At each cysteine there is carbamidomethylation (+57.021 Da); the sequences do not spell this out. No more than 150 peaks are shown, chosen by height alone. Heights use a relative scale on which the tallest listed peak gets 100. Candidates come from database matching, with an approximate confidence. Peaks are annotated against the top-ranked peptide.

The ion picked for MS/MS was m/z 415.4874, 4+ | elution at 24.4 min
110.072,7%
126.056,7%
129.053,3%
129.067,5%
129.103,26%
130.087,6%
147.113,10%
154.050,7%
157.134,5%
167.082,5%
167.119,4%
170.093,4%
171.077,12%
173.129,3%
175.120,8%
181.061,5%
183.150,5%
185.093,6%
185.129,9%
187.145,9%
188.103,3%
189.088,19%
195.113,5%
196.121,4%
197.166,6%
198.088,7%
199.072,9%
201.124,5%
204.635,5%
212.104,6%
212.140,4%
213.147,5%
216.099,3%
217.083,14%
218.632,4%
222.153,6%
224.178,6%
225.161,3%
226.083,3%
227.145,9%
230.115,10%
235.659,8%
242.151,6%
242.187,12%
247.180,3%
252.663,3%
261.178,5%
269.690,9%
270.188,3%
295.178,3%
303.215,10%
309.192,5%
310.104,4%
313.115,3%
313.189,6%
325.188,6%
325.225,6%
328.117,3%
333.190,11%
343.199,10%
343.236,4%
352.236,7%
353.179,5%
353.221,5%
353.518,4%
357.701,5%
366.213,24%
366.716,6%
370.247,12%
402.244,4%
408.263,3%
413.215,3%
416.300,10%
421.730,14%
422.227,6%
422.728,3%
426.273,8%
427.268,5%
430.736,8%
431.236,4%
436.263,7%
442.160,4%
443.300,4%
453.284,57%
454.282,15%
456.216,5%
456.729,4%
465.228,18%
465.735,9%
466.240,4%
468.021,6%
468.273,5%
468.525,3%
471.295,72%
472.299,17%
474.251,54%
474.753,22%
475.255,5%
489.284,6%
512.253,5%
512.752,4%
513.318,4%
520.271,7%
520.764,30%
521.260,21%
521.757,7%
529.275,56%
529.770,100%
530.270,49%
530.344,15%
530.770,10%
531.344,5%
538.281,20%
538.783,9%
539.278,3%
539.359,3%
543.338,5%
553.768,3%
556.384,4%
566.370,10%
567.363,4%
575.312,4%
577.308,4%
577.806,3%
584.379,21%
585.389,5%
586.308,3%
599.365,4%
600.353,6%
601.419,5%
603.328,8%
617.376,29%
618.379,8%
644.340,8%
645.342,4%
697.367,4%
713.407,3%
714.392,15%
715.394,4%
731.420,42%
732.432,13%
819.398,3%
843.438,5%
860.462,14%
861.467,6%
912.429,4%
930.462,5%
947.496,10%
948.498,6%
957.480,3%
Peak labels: 147.113 = y1+ +K, 303.215 = y2+ +R, 530.344 = y4+ +NL, 617.376 = y5+ +S, 309.192 = y5++, 731.420 = y6+ +N, 366.213 = y6++, 860.462 = y7+ +E, 430.736 = y7++, 947.496 = y8+ +S, 474.251 = y8++, 538.281 = y9++ +Q, 242.187 = b2+ +KL, 370.247 = b3+ +Q, 471.295 = b4+ +T, 584.379 = b5+ +L, 129.103 = y1-H2O+, 130.087 = y1-NH3+, 513.318 = y4-NH3+, 599.365 = y5-H2O+, 600.353 = y5-NH3+, 713.407 = y6-H2O+, 714.392 = y6-NH3+, 357.701 = y6-NH3++, 843.438 = y7-NH3+, 421.730 = y7-H2O++, 930.462 = y8-NH3+, 465.735 = y8-NH3++, 529.275 = y9-H2O++, 529.770 = y9-NH3++, 586.308 = y10-NH3++, 224.178 = b2-H2O+, 225.161 = b2-NH3+, 352.236 = b3-H2O+, 353.221 = b3-NH3+, 453.284 = b4-H2O+, 227.145 = b4-H2O++, 566.370 = b5-H2O+, 443.300 = a4+, 556.384 = a5+, 188.103 = QS-CO internal, 189.088 = SE-CO internal, 198.088 = QS-H2O internal, 199.072 = SE-H2O internal, 212.104 = QT-H2O internal, 216.099 = QS internal, 217.083 = SE internal, 230.115 = QT internal, 242.151 = LQ internal, 325.188 = LQT-H2O internal, 343.199 = LQT internal, 366.716 = y6++ isotope, 431.236 = y7++ isotope, 466.240 = y8-NH3++ isotope, 472.299 = b4+ isotope, 474.753 = y8++ isotope, 475.255 = y8++ 2nd isotope, 530.270 = y9-NH3++ isotope, 530.770 = y9-NH3++ 2nd isotope, 531.344 = y4+ isotope, 538.783 = y9++ isotope, 618.379 = y5+ isotope, 715.394 = y6-NH3+ isotope, 861.467 = y7+ isotope, 948.498 = y8+ isotope
Top candidate: KLQTLQSENSNLRK
P(correct): 0.99
Modified residues: none | Calculated monoisotopic mass: 1657.9111 Da | Mass error: +5.6 ppm | Organism: Homo sapiens | Observed mass: 1657.920 Da

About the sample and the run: The biological source of the sample is Homo sapiens. For digestion, trypsin was used. Frag. method: HCD.